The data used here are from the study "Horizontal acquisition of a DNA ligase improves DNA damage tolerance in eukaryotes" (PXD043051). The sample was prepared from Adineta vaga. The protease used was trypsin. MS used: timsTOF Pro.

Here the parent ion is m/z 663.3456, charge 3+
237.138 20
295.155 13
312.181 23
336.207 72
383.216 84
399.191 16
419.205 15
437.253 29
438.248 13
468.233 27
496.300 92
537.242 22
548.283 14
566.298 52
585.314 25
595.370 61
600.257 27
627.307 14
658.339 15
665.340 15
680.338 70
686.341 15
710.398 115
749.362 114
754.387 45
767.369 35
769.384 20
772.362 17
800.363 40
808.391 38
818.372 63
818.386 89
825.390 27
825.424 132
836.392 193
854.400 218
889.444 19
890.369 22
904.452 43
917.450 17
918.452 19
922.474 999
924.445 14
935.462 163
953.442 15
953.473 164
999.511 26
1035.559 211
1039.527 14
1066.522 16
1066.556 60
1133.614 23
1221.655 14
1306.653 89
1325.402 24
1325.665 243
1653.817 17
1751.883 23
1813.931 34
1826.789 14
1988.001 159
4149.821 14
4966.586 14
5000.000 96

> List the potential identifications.
VHVTENSSVLPDDVLAHR
Estimated confidence: 0.99

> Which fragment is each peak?
- 237.14: b2
- 295.16: y2-NH3
- 312.18: y2
- 336.21: b3
- 383.22: y3
- 437.25: b4
- 468.23: b9-H2O 2+
- 496.30: y4
- 548.28: b5-H2O
- 566.30: b5
- 595.37: y5
- 680.34: b6
- 710.40: y6
- 749.36: b7-H2O
- 767.37: b7
- 808.39: y7-NH3
- 825.42: y7
- 836.39: b8-H2O
- 854.40: b8
- 904.45: y8-H2O
- 922.47: y8
- 935.46: b9-H2O
- 953.47: b9
- 1035.56: y9
- 1066.56: b10
- 1221.66: y11
- 1751.88: y16
- 1813.93: b17

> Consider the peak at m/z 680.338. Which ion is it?
The identity of the m/z 680.338 peak is b6: the first 6 residues (VHVTEN), charge 1+.

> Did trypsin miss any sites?
No.